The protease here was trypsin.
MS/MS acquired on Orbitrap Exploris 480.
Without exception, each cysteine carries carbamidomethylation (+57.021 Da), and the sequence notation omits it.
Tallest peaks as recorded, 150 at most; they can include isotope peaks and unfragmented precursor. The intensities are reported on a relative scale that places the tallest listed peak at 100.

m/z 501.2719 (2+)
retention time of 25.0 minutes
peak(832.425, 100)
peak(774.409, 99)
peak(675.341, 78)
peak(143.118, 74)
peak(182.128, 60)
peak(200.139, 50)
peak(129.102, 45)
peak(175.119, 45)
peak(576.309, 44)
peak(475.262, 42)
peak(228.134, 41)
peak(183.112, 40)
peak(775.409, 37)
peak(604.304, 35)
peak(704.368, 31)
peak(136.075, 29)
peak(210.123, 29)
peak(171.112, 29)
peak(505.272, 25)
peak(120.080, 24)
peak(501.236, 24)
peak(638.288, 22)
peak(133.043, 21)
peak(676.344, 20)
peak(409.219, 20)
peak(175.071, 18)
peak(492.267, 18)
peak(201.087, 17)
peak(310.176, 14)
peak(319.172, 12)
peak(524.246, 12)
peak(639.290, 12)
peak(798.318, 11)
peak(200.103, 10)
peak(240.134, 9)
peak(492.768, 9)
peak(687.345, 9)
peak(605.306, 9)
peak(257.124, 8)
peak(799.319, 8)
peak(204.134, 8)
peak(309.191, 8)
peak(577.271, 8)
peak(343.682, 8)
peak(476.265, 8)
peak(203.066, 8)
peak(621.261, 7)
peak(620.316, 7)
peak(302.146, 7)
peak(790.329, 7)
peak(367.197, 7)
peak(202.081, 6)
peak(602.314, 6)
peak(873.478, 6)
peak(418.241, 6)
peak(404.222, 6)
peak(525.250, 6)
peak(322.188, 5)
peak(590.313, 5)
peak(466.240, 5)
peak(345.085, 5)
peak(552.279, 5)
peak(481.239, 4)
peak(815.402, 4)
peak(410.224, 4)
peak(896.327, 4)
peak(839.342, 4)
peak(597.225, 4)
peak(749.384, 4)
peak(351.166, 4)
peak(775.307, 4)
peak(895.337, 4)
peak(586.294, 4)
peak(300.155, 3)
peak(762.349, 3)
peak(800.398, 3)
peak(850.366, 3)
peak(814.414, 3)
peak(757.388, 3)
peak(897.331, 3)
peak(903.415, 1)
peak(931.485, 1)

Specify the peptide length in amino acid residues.
9 residues long.

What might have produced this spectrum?
QVVAEAQTR [99%]

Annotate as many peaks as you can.
y(1) 175.119 | a(2) 200.139 | b(2)-H2O 210.123 | b(2) 228.134 | VAE internal 300.155 | b(3)-H2O 309.191 | b(3)-NH3 310.176 | y(3) 404.222 | y(4) 475.262 | y(4) iso1 476.265 | prec-H2O²⁺ 492.267 | prec-H2O²⁺ iso1 492.768 | y(5)-H2O 586.294 | y(5) 604.304 | y(5) iso1 605.306 | y(6) 675.341 | y(6) iso1 676.344 | y(7)-NH3 757.388 | y(7) 774.409 | y(7) iso1 775.409 | y(8) 873.478
Further peaks fit a co-eluting peptide: DSCNDSFR (2+, m/z 500.69): b(2) 203.066 | y(2) 322.188 | y(3) 409.219 | y(4) 524.246 | y(5) 638.288 | y(6) 798.318